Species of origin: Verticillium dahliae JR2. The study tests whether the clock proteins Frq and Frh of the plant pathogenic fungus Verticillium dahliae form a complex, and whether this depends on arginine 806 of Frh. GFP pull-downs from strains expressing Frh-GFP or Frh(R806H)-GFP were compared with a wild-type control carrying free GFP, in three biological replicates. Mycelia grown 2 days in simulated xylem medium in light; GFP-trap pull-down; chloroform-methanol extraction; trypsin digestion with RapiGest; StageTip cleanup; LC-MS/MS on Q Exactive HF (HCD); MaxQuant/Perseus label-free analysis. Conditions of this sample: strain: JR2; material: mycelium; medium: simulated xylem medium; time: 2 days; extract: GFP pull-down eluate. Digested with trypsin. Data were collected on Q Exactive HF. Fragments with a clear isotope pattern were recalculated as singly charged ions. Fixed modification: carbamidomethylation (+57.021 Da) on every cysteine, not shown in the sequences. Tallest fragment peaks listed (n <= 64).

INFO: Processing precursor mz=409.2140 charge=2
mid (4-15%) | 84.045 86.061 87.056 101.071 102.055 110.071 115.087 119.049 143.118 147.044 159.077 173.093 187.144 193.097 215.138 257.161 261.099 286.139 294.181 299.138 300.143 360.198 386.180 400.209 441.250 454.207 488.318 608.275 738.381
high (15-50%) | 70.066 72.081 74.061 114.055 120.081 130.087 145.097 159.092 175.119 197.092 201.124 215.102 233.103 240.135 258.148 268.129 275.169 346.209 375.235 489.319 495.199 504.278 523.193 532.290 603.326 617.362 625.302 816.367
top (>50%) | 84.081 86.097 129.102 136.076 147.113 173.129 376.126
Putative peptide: [Acetyl]-ATAWAQK 99%
Elemental formula: C37H56N10O11; Error: +0.5 ppm; Bond coverage: 6 of 6; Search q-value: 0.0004; Precursor neutral mass: 816.413 Da
Ions assigned: y1 (147.113) | y2 (275.169) | y3 (346.209) | y4 (532.290) | y5 (603.326) | b1 (114.055) | b2 (215.102) | b3 (286.139) | y1-H2O (129.102) | y1-NH3 (130.087) | y2-H2O (257.161) | b2-H2O (197.092) | b3-H2O (268.129) | b4-H2O (454.207) | a1 (86.061) | a3 (258.148) | parent-H2O 2+ (400.209) | internal WAQ (386.180) | Imm-T (74.061) | Imm-Q-NH3 (84.045) | Imm-K-NH3 (84.081) | Imm-Q (101.071) | Imm-W (159.092)